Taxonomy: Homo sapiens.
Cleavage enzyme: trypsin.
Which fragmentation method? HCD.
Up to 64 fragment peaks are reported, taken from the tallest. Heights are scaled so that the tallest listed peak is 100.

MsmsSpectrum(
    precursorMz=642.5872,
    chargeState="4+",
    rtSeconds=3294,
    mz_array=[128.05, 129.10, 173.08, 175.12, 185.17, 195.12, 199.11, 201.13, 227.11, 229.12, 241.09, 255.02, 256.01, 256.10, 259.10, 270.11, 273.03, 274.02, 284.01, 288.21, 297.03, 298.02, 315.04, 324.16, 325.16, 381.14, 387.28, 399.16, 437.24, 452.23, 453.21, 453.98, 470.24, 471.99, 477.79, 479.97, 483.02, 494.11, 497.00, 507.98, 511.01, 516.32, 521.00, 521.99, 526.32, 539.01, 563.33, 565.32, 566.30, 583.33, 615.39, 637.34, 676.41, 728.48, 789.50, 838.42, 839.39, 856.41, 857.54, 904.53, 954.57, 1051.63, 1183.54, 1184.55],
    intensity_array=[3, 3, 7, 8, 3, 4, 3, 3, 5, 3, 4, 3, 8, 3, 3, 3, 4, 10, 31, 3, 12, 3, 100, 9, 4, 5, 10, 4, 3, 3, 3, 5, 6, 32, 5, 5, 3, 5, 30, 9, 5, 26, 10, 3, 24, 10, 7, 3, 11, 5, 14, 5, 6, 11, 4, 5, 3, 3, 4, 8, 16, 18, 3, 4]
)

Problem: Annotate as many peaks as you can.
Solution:
- 175.12: y1
- 288.21: y2
- 324.16: internal PPE
- 387.28: y3
- 437.24: internal PPEL
- 452.23: b4-H2O
- 453.21: b4-NH3
- 470.24: b4
- 477.79: y8++
- 516.32: y4
- 526.32: y9++
- 565.32: b5-H2O
- 566.30: b5-NH3
- 583.33: b5
- 615.39: y5
- 637.34: b6-NH3
- 728.48: y6
- 838.42: b8-H2O
- 954.57: y8
- 1051.63: y9

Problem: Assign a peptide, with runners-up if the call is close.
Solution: QLNNLADSIEEGTMPPELVEVIR - 0.99

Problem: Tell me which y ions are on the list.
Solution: y1, y2, y3, y4, y5, y6, y8 and y9.

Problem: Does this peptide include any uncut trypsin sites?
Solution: Zero.